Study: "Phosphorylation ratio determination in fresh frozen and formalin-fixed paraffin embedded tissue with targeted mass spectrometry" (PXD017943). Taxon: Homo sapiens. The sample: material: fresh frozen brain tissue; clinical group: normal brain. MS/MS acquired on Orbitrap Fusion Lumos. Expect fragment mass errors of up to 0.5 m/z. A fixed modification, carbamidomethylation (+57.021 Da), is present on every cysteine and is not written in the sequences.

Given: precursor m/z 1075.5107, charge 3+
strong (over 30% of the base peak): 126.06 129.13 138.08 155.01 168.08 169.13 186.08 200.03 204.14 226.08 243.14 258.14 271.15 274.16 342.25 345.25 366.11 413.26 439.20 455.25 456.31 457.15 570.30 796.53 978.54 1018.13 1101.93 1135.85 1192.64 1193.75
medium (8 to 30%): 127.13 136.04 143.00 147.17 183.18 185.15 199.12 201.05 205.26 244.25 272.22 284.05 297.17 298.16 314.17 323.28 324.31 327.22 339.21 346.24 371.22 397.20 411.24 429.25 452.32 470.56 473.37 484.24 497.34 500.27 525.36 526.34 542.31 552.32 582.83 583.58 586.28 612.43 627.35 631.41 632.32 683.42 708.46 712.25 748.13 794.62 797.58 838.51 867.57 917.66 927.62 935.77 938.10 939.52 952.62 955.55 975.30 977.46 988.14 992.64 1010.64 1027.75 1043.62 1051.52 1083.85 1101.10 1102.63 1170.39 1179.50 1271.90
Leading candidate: GAAAADLLSSSPESQHGGTQS[Phospho]PGGGQPLLQPTK
Confidence: more likely than not, 70%
Other possibilities: GAAAADLLSSS[Phospho]PESQHGGTQSPGGGQPLLQPTK [less likely, 15%]
Positional isomers that this scan does not fully resolve.
Marked peaks for the leading candidate:
147.17: y1
345.25: y3
473.37: y4
586.28: y5
796.53: y7
1192.64: y12
200.03: b3
271.15: b4
342.25: b5
570.30: b7
683.42: b8
327.22: y3-H2O
439.20: b6-H2O
552.32: b7-H2O
1101.93: b25-H3PO4++
314.17: a5
542.31: a7
129.13: b2 or y1-H2O
429.25: a6 or b10++
797.58: y7 M+1
1193.75: y12 M+1